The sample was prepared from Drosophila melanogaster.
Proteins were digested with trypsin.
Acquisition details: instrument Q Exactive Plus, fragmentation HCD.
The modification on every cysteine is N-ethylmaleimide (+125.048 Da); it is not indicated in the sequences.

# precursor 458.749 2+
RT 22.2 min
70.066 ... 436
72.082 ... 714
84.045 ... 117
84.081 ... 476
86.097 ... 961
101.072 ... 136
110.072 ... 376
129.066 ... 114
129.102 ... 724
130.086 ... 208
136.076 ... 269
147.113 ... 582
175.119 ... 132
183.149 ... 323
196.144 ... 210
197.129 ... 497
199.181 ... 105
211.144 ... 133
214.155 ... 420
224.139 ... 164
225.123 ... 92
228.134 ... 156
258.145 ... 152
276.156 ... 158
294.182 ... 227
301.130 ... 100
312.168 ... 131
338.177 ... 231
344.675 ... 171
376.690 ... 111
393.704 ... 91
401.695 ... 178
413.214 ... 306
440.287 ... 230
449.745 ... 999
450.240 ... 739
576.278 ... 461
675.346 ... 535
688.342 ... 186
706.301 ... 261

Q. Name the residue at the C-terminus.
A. Lysine [K].

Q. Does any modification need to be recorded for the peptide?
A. No modifications to list.

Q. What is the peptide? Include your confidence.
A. QIVYHEK
Confidence: 99%

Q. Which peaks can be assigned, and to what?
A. immonium V = 72.082, immonium E-H2O = 84.045, immonium K-NH3 = 84.081, immonium L/I = 86.097, a1+ = 101.072, immonium H = 110.072, y1-H2O+ = 129.102, y1-NH3+ = 130.086, immonium Y = 136.076, y1+ = 147.113, a2+ = 214.155, b2-H2O+ = 224.139, b2-NH3+ = 225.123, y2-H2O+ = 258.145, y2+ = 276.156, internal YH = 301.130, b5-H2O++ = 312.168, y5++ = 338.177, b6-H2O++ = 376.690, y3+ = 413.214, precursor-H2O++ = 449.745, y4+ = 576.278, y5+ = 675.346

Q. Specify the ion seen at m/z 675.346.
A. That peak, m/z 675.346, is y5+: the last 5 residues (VYHEK), charge 1+.